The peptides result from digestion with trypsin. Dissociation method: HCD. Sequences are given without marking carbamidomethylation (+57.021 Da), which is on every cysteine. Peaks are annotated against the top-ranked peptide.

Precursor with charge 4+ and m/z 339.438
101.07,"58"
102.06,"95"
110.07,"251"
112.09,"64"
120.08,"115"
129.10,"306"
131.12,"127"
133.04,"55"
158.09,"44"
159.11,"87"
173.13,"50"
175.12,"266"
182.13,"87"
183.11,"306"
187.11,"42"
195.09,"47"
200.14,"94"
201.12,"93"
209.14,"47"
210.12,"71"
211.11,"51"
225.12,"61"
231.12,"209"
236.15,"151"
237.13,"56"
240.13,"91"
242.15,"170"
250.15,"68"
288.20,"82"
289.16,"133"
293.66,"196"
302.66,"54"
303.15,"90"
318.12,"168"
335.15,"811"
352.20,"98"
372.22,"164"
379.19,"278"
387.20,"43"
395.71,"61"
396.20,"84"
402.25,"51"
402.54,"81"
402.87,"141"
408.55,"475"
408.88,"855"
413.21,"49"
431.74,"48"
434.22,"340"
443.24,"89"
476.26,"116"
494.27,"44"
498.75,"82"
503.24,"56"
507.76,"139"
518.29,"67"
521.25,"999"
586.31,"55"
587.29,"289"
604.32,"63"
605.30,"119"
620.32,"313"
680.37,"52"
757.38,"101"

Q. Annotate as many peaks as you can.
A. y1 +R (175.12) | y2 +C (335.15) | y3 +V (434.22) | y4 +S (521.25) | y5 +V (620.32) | y6 +H (757.38) | y6^2 (379.19) | y7^2 +K (443.24) | y8^2 +E (507.76) | b2 +IQ (242.15) | y1-NH3 (158.09) | y2-NH3 (318.12) | y4-H2O (503.24) | y8-H2O^2 (498.75) | b2-NH3 (225.12) | internal VS-CO (159.11) | internal VS (187.11) | internal HV-CO (209.14) | internal HV (237.13) | internal VEKH (494.27) | Q immonium (101.07) | E immonium (102.06) | H immonium (110.07) | R-NH3 immonium (112.09) | C(cam) immonium (133.04)

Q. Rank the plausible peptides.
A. IQVEKHVSVCR
Probability: 99%

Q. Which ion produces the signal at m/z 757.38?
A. m/z 757.38 is labelled y6, which refers to the last 6 residues (HVSVCR), charge 1+.

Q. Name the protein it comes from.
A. Cell growth-regulating nucleolar protein (LYAR, Q9NX58), residues 16 to 26.

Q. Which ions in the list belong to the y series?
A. y1, y2, y3, y4, y5, y6, y7 and y8.

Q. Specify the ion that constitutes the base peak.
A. The peak at m/z 521.25 is y4: the last 4 residues (SVCR), charge 1+.